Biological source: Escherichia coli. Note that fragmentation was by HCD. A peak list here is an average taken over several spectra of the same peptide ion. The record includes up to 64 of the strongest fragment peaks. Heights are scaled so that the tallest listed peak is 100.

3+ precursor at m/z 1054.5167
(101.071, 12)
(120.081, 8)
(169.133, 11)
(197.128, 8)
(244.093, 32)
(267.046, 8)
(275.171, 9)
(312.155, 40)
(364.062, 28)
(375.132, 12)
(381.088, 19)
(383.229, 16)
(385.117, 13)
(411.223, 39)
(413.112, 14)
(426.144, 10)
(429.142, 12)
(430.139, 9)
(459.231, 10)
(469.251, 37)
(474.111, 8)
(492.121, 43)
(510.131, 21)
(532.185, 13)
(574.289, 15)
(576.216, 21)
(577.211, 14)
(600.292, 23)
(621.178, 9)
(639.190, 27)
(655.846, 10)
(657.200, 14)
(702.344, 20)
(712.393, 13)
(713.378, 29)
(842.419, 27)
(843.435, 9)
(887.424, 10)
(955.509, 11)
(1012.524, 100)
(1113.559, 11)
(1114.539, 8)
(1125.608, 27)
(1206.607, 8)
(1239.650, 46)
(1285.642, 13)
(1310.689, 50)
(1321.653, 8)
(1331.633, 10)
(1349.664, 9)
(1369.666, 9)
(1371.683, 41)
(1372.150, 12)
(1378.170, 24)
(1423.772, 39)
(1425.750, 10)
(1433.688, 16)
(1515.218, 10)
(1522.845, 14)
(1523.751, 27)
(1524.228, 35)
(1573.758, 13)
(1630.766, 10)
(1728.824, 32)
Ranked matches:
1. VYQGGAGTSVNM(+15.99)NTNEVLANIGLELMGHQK: 0.90
Mods: oxidation on M12 | Monoisotopic mass: 3160.5281 Da | Protein's organism: Escherichia coli
Ion assignments:
1012.524	y9
1310.689	y12
1239.650	y11
1423.772	y13
469.251	y4
713.378	y6
842.419	y7
1125.608	y10
600.292	y5
1522.845	y14
712.393	y13++
101.071	imm. Q
955.509	y8
655.846	y12++
843.435	y7 13C
275.171	y2